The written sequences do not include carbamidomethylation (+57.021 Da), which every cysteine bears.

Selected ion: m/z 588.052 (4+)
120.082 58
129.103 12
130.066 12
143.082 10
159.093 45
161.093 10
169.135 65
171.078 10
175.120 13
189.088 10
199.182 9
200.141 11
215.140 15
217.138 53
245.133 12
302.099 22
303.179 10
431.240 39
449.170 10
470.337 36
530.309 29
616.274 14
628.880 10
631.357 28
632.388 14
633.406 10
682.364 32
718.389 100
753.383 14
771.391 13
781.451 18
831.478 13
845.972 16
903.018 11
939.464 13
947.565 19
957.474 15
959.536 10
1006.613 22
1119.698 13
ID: ELVKDDAWLDGEFISTVQQR - good
Modifications: none
Chemical formula: C104H161N27O35
Matched intensity: 53%
Backbone bonds with an ion: 9 of 19
Precursor neutral mass: 2348.179 Da
Interpreted peaks: 120.082 [imm F] | 159.093 [imm W] | 161.093 [internal-ST-CO] | 171.078 [internal-ST-H2O] | 175.120 [y(1)] | 189.088 [internal-ST] | 215.140 [a(2)] | 302.099 [internal-DDA] | 303.179 [y(2)] | 431.240 [y(3)] | 449.170 [internal-DGEF] | 530.309 [y(4)] | 631.357 [y(5)] | 718.389 [y(6)] | 753.383 [b(7)-H2O] | 771.391 [b(7)] | 831.478 [y(7)] | 939.464 [b(8)-H2O] | 957.474 [b(8)]

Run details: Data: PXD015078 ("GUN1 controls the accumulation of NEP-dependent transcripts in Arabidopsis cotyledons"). organism=Arabidopsis thaliana. Conditions of this sample: strain: Col-0; genotype: wild type; material: seedlings (cotyledons); treatment: lincomycin; time: 6 days after sowing; extract: soluble protein fraction. enzyme=trypsin. Run on Q Exactive.